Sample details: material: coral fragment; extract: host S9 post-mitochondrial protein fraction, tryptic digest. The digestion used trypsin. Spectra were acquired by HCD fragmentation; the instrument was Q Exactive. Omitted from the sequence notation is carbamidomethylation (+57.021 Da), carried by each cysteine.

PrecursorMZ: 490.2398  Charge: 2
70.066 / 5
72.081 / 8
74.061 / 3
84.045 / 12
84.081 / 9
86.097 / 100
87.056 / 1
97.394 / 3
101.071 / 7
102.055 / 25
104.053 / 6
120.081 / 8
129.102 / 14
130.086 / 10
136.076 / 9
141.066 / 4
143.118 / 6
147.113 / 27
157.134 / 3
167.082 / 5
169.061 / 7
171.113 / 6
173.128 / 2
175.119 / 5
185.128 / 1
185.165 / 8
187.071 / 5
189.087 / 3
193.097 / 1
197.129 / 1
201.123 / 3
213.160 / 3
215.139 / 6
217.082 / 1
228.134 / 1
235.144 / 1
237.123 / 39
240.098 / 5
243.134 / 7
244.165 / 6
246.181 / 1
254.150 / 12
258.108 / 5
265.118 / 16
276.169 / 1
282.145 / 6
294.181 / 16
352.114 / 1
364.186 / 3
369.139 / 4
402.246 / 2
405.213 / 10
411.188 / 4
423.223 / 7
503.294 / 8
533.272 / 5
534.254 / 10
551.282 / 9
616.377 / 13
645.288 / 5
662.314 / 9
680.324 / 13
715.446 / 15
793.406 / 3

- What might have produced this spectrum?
  EGLEQEFK
Probability correct: 0.99

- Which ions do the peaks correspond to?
  147.113 = y_1 +K, 294.181 = y_2 +F, 423.223 = y_3 +E, 551.282 = y_4 +Q, 680.324 = y_5 +E, 793.406 = y_6 +L, 187.071 = b_2 +EG, 129.102 = y_1-H2O, 130.086 = y_1-NH3, 276.169 = y_2-H2O, 405.213 = y_3-H2O, 533.272 = y_4-H2O, 534.254 = y_4-NH3, 662.314 = y_5-H2O, 169.061 = b_2-H2O, 282.145 = b_3-H2O, 411.188 = b_4-H2O, 102.055 = a_1, 143.118 = internal-GL-CO, 171.113 = internal-GL, 215.139 = internal-LE-CO, 240.098 = internal-EQ-H2O, 243.134 = internal-LE, 258.108 = internal-EQ, 84.045 = E-H2O immonium, 84.081 = K-NH3 immonium, 86.097 = L/I immonium, 101.071 = Q immonium, 120.081 = F immonium
Probable second peptide in the scan: TYVLTVQR, 2+, precursor 490.28. Ions: 175.119 = y_1, 265.118 = b_2, 364.186 = b_3, 402.246 = y_3, 503.294 = y_4, 616.377 = y_5, 715.446 = y_6